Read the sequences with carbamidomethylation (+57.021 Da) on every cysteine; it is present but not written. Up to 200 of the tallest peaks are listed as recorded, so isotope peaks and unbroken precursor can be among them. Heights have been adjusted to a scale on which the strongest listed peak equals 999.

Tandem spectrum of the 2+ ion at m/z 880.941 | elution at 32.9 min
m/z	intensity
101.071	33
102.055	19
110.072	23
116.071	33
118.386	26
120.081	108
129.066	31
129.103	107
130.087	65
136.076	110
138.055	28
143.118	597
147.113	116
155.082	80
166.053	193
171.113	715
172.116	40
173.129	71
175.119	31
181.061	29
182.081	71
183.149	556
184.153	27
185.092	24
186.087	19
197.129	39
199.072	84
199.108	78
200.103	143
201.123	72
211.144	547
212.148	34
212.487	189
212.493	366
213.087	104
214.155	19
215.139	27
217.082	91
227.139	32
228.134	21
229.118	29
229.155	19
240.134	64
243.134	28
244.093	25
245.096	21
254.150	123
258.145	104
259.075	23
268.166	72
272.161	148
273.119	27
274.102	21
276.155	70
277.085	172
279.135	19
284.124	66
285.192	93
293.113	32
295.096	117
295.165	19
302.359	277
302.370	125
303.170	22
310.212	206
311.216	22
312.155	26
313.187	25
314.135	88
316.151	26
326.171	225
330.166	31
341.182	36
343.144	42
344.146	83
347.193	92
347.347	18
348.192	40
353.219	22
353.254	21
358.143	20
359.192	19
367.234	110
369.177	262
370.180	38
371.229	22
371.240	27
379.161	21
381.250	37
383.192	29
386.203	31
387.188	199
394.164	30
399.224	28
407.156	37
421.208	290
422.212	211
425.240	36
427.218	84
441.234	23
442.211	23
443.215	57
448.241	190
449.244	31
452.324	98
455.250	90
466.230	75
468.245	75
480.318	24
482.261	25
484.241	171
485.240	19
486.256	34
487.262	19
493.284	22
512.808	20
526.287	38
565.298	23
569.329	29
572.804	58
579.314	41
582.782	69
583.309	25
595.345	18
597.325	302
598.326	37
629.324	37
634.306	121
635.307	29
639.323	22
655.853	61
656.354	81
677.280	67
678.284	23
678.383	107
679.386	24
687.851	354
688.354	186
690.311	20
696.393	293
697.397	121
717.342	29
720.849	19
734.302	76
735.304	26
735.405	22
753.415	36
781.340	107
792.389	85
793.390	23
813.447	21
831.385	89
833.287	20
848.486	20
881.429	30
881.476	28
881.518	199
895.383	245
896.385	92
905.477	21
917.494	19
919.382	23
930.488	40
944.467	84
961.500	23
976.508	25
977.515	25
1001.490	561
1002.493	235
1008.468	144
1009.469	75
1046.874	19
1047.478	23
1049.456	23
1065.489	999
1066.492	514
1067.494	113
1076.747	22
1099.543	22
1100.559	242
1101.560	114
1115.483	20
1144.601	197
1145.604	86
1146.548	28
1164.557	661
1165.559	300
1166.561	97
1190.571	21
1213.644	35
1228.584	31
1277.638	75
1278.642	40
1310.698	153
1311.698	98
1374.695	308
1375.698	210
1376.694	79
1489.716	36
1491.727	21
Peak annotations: [(147.113, "y1"), (276.155, "y2"), (347.193, "y3"), (448.241, "y4"), (634.306, "y6"), (781.340, "y7"), (895.383, "y8"), (1008.468, "y9"), (1065.489, "y10"), (1164.557, "y11"), (582.782, "y11(2+)"), (1277.638, "y12"), (639.323, "y12(2+)"), (1374.695, "y13"), (687.851, "y13(2+)"), (1489.716, "y14"), (171.113, "b2"), (272.161, "b3"), (387.188, "b4"), (484.241, "b5"), (597.325, "b6"), (696.393, "b7"), (753.415, "b8"), (129.103, "y1-H2O"), (130.087, "y1-NH3"), (258.145, "y2-H2O"), (330.166, "y3-NH3"), (717.342, "y7-CH4SO"), (831.385, "y8-CH4SO"), (944.467, "y9-CH4SO"), (1001.490, "y10-CH4SO"), (1047.478, "y10-H2O"), (1100.559, "y11-CH4SO"), (1146.548, "y11-H2O"), (1213.644, "y12-CH4SO"), (1310.698, "y13-CH4SO"), (655.853, "y13-CH4SO(2+)"), (254.150, "b3-H2O"), (369.177, "b4-H2O"), (466.230, "b5-H2O"), (579.314, "b6-H2O"), (678.383, "b7-H2O"), (735.405, "b8-H2O"), (848.486, "b9-H2O"), (143.118, "a2"), (359.192, "a4"), (569.329, "a6"), (183.149, "PI-CO internal"), (185.092, "DP-CO internal"), (197.129, "LT-H2O internal"), (199.072, "TD-H2O internal"), (211.144, "PI internal"), (213.087, "DP internal"), (215.139, "LT internal"), (217.082, "TD internal"), (228.134, "LN internal"), (310.212, "PIV internal"), (314.135, "TDP internal"), (326.171, "DPI internal"), (367.234, "PIVG internal"), (425.240, "DPIV internal"), (427.218, "LTDP internal"), (480.318, "PIVGL internal"), (102.055, "immonium E"), (172.116, "b2 13C"), (184.153, "PI-CO internal 13C"), (212.148, "PI internal 13C"), (311.216, "PIV internal 13C"), (370.180, "b4-H2O 13C"), (449.244, "y4 13C"), (485.240, "b5 13C"), (598.326, "b6 13C"), (635.307, "y6 13C"), (656.354, "y13-CH4SO(2+) 13C"), (679.386, "b7-H2O 13C"), (688.354, "y13(2+) 13C"), (697.397, "b7 13C"), (896.385, "y8 13C"), (1002.493, "y10-CH4SO 13C"), (1009.469, "y9 13C"), (1066.492, "y10 13C"), (1067.494, "y10 13C2"), (1101.560, "y11-CH4SO 13C"), (1165.559, "y11 13C"), (1166.561, "y11 13C2"), (1278.642, "y12 13C"), (1311.698, "y13-CH4SO 13C"), (1375.698, "y13 13C"), (1376.694, "y13 13C2")]
Peptide candidates:
- GLTDPIVGLNM(+15.99)GQ(+0.98)TAEK [confident]
PTMs: oxidation on M11 and deamidation on Q13
Theoretical neutral mass: 1759.8662 Da
Share of listed intensity explained: 68%
Bonds covered: 14 of 16
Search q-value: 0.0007
Measured neutral mass: 1759.867 Da
Order taken from the database: G1-L2, G12-Q13

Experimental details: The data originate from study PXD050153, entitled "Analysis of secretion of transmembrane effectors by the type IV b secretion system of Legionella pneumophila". This one is from Legionella pneumophila. enzyme=trypsin. Which instrument and fragmentation? Q Exactive and HCD.